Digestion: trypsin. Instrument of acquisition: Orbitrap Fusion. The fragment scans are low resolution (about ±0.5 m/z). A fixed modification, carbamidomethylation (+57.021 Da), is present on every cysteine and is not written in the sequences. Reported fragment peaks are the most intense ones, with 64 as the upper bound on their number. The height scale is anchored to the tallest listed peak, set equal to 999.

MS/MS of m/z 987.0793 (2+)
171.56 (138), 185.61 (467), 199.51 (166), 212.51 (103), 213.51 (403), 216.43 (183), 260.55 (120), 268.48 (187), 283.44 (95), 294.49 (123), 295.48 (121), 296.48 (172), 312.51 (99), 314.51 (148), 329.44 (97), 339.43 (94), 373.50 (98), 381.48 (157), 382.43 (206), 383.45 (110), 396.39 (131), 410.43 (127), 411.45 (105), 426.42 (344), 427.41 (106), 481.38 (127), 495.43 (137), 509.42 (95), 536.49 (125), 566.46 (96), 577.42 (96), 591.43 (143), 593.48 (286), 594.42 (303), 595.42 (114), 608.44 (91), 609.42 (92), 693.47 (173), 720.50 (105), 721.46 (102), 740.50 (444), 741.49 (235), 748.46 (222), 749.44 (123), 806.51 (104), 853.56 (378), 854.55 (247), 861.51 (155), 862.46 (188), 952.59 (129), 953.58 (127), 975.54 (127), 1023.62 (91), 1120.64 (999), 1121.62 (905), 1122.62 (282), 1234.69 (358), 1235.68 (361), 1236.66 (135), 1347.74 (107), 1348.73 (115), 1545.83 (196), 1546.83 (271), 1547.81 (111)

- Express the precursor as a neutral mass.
  1972.144 Da, which is the difference m/z − 1.00728 multiplied by 2.

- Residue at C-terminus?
  Lysine [K].

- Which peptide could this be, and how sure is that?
  VITNPTLNPAVIFGYLLK [99%]

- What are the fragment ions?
  b2 (213.51), y3 (373.50), b4-H2O (410.43), y4 (536.49), y5 (593.48), b6-H2O (608.44), b6-NH3 (609.42), y6 (740.50), y6 isotope (741.49), y7 or b8 (853.56), y8 (952.59), y9 (1023.62), y10 or b11 (1120.64), y11 (1234.69), y12 (1347.74), y14 (1545.83)

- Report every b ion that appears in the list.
  b2.

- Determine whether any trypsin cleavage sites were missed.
  Missed sites: 0.